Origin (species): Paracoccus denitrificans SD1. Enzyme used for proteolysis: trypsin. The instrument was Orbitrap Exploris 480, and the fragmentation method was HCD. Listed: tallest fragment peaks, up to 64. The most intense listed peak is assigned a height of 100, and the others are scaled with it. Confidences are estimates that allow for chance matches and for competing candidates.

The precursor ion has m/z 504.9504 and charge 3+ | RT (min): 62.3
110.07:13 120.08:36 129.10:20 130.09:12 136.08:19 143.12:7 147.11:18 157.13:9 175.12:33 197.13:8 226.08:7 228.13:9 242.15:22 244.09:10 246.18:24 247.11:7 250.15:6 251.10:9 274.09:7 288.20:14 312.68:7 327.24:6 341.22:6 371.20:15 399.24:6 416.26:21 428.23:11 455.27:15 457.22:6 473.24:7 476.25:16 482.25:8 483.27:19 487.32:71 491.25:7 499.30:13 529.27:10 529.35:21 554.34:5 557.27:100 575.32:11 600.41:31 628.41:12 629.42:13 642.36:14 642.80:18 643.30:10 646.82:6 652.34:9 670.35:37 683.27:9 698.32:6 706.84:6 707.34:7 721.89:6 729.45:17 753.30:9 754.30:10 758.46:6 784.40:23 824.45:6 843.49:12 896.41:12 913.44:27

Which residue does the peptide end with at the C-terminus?
K, that is, lysine.

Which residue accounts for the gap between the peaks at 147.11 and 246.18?
The gap comes to 99.07. The residue that fits is valine (V), residue mass 99.07.

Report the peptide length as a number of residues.
Number of residues: 14.

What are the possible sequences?
RVDGELNEIAGIVK [99%]

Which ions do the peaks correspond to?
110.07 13 ?
120.08 36 b2-NH3^2+
129.10 20 y1-H2O
130.09 12 y1-NH3
136.08 19 ?
143.12 7 ?
147.11 18 y1
157.13 9 ?
175.12 33 ?
197.13 8 ?
226.08 7 int(NE-H2O)
228.13 9 int(LN)
242.15 22 int(IAG)
244.09 10 int(NE)
246.18 24 y2
247.11 7 ?
250.15 6 ?
251.10 9 ?
274.09 7 ?
288.20 14 ?
312.68 7 ?
327.24 6 ?
341.22 6 int(AGIV)
371.20 15 b3
399.24 6 ?
416.26 21 ?
428.23 11 b4
455.27 15 ?
457.22 6 b8^2+
473.24 7 ?
476.25 16 ?
482.25 8 ?
483.27 19 ?
487.32 71 y5
491.25 7 ?
499.30 13 ?
529.27 10 a5
529.35 21 ?
554.34 5 ?
557.27 100 b5
575.32 11 ?
600.41 31 y6
628.41 12 ?
629.42 13 ?
642.36 14 a6
642.80 18 ?
643.30 10 ?
646.82 6 ?
652.34 9 b6-H2O
670.35 37 b6
683.27 9 ?
698.32 6 ?
706.84 6 ?
707.34 7 ?
721.89 6 ?
729.45 17 y7
753.30 9 ?
754.30 10 ?
758.46 6 ?
784.40 23 b7
824.45 6 ?
843.49 12 y8
896.41 12 b8-NH3
913.44 27 b8